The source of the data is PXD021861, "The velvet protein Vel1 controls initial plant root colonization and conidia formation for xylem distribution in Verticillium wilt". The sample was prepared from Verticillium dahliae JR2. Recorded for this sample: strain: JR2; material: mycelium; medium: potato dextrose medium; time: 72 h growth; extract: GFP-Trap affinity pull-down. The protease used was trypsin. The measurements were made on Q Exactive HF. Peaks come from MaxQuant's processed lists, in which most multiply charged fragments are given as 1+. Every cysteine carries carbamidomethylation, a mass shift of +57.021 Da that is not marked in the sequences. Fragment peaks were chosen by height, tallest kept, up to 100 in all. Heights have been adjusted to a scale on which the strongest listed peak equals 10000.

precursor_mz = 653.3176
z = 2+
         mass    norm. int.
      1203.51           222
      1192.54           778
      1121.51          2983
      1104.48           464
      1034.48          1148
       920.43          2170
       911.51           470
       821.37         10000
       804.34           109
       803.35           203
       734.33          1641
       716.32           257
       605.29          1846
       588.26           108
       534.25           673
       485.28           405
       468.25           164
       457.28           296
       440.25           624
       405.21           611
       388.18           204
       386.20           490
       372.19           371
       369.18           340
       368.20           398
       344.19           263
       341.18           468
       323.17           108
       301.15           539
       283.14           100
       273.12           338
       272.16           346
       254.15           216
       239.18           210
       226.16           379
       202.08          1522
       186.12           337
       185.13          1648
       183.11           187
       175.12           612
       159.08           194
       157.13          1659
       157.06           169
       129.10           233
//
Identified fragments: 157.13 is a2, 159.08 is internal AS, 175.12 is y1, 185.13 is b2, 202.08 is internal SN, 254.15 is b3-H2O, 272.16 is b3, 273.12 is internal ASN, 283.14 is internal SNV-H2O, 301.15 is internal SNV, 368.20 is b4-H2O, 369.18 is b4-NH3, 372.19 is internal ASNV, 386.20 is b4, 388.18 is y3-NH3, 405.21 is y3, 457.28 is a5, 468.25 is b5-NH3, 485.28 is b5, 534.25 is y4, 588.26 is y5-NH3, 605.29 is y5, 716.32 is y6-H2O, 734.33 is y6, 803.35 is y7-H2O, 804.34 is y7-NH3, 821.37 is y7, 920.43 is y8, 1034.48 is y9, 1104.48 is y10-NH3, 1121.51 is y10, 1192.54 is y11
Candidate: LASNVSEAETER 99%
Formula: C52H88N16O23
Calculated monoisotopic mass: 1304.6208 Da
Cleavages seen: 10 of 11
Protein match: mitochondrial processing peptidase (BJF96_g809, A0A2J8CFV5)
Taxon: Verticillium dahliae